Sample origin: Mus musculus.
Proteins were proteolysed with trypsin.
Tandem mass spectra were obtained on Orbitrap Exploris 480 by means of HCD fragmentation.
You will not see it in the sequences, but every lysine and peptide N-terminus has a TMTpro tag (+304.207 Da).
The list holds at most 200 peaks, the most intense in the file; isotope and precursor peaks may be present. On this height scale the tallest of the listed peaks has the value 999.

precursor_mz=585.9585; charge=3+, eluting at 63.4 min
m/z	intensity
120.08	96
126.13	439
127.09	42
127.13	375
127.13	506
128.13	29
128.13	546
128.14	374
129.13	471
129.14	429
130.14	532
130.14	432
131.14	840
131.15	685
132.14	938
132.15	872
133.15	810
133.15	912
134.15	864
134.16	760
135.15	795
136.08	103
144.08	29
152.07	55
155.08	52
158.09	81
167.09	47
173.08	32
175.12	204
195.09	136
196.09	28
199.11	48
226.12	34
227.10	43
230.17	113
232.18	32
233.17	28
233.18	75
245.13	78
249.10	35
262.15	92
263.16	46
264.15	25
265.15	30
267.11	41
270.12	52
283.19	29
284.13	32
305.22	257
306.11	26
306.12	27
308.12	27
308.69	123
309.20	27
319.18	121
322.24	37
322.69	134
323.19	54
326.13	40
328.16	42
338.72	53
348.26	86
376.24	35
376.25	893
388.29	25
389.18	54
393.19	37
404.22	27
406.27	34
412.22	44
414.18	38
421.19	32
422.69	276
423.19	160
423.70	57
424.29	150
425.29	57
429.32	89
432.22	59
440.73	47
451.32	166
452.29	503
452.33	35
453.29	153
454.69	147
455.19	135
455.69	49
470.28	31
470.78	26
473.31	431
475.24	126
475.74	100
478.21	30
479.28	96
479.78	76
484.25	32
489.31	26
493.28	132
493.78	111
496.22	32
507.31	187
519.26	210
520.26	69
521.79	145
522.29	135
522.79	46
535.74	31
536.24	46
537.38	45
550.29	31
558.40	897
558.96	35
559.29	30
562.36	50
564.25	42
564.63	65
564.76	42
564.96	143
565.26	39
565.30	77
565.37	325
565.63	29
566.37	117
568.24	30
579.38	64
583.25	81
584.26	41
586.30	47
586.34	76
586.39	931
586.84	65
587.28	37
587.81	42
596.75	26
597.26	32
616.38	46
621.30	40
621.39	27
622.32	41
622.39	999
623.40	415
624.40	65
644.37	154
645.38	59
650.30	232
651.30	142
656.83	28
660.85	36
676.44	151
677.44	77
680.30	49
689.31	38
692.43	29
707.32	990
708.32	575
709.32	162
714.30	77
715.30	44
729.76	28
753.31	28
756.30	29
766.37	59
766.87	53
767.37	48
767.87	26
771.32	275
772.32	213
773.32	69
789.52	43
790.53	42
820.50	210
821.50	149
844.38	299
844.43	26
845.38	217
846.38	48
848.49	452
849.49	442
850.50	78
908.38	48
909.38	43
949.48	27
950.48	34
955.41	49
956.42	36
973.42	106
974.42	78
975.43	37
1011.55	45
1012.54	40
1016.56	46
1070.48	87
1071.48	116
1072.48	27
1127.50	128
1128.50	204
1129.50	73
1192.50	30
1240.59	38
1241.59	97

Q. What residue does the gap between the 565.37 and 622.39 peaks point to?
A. The gap is 57.02, which matches glycine (G), residue mass 57.02.

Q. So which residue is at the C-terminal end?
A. Arginine, R.

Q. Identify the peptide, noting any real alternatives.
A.
* FLGPEHGMSSM[Oxidation]SR, probability 0.98

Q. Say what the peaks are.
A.
120.08 → immonium F
126.13 → reporter ion
127.13 → reporter ion
127.13 → reporter ion
128.13 → reporter ion
128.13 → reporter ion
128.14 → reporter ion
129.13 → reporter ion
129.14 → reporter ion
130.14 → reporter ion
130.14 → reporter ion
131.14 → reporter ion
131.15 → reporter ion
132.14 → reporter ion
132.15 → reporter ion
133.15 → reporter ion
133.15 → reporter ion
134.15 → reporter ion
134.16 → reporter ion
135.15 → reporter ion
158.09 → y1-17
175.12 → y1
245.13 → y2-17
262.15 → y2
284.13 → GPE internal
305.22 → cleaved tag
306.11 → MSS internal
326.13 → HGM internal
421.19 → GPEH internal
422.69 → y8-64^2
423.19 → y8-64^2 13C
423.70 → y8-64^2 13C2
424.29 → a1
425.29 → a1 13C
432.22 → y4-64
452.29 → b1
453.29 → b1 13C
454.69 → y8^2
455.19 → y8^2 13C
455.69 → y8^2 13C2
478.21 → y4-18
493.28 → b6^2
493.78 → b6^2 13C
496.22 → y4
519.26 → y5-64
520.26 → y5-64 13C
521.79 → b7^2
522.29 → b7^2 13C
522.79 → b7^2 13C2
537.38 → a2
564.63 → parent-64^3
565.37 → b2
566.37 → b2 13C
583.25 → y5
584.26 → y5 13C
622.39 → b3
623.40 → b3 13C
624.40 → b3 13C2
650.30 → y6-64
651.30 → y6-64 13C
707.32 → y7-64
708.32 → y7-64 13C
709.32 → y7-64 13C2
714.30 → y6
715.30 → y6 13C
753.31 → y7-18
771.32 → y7
772.32 → y7 13C
820.50 → a5
821.50 → a5 13C
844.38 → y8-64
845.38 → y8-64 13C
846.38 → y8-64 13C2
848.49 → b5
849.49 → b5 13C
850.50 → b5 13C2
908.38 → y8
909.38 → y8 13C
973.42 → y9-64
974.42 → y9-64 13C
975.43 → y9-64 13C2
1070.48 → y10-64
1071.48 → y10-64 13C
1072.48 → y10-64 13C2
1127.50 → y11-64
1240.59 → y12-64

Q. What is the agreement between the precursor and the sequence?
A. Taking 585.9541 as the calculated m/z, the error equals +7.5 ppm.